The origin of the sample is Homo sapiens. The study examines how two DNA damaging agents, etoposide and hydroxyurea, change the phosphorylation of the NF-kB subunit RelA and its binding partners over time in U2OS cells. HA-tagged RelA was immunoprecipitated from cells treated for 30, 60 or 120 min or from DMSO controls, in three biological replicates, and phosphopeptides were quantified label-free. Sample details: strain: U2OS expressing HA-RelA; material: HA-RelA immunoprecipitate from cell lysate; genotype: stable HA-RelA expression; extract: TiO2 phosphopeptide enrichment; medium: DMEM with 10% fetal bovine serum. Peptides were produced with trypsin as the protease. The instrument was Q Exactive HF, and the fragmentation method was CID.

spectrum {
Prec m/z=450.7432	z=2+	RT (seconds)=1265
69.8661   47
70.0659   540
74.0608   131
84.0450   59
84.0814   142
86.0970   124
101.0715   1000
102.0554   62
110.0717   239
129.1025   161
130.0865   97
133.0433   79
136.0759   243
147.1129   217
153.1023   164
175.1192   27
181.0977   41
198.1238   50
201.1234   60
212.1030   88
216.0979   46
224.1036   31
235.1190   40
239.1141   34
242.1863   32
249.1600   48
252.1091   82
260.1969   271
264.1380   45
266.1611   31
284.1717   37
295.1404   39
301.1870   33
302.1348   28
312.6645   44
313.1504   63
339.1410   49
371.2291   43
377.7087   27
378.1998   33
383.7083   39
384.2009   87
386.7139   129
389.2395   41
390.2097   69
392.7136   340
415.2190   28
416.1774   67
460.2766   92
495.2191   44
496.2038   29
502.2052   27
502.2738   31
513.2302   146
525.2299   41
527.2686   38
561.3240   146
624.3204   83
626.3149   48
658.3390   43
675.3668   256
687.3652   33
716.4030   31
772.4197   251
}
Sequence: (cam)-APNTAELK
Confidence in the match: 90%
Modifications: carbamidomethylation on the N-terminus; Molecular formula: C38H65N11O14; Calculated monoisotopic mass: 899.4712 Da; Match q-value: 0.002; Source protein: Transcription factor p65 (RELA, Q04206); Organism: Homo sapiens; Order taken from the database: none
Fragment annotation:
- 70.0659: imm. P
- 74.0608: imm. T
- 84.0450: imm. E-H2O
- 84.0814: imm. K-NH3
- 86.0970: imm. L/I
- 101.0715: a(1)
- 102.0554: imm. E
- 129.1025: y(1)-H2O
- 130.0865: y(1)-NH3
- 147.1129: y(1)
- 198.1238: a(2)
- 212.1030: internal PN
- 216.0979: internal NT
- 242.1863: y(2)-H2O
- 260.1969: y(2)
- 295.1404: internal PNT-H2O
- 302.1348: internal TAE
- 313.1504: internal PNT
- 371.2291: y(3)-H2O
- 377.7087: y(7)-H2O++
- 378.1998: y(7)-NH3++
- 386.7139: y(7)++
- 389.2395: y(3)
- 415.2190: internal TAEL
- 416.1774: internal NTAE
- 460.2766: y(4)
- 495.2191: b(5)-NH3
- 513.2302: internal PNTAE
- 561.3240: y(5)
- 626.3149: internal PNTAEL
- 658.3390: y(6)-NH3
- 675.3668: y(6)
- 772.4197: y(7)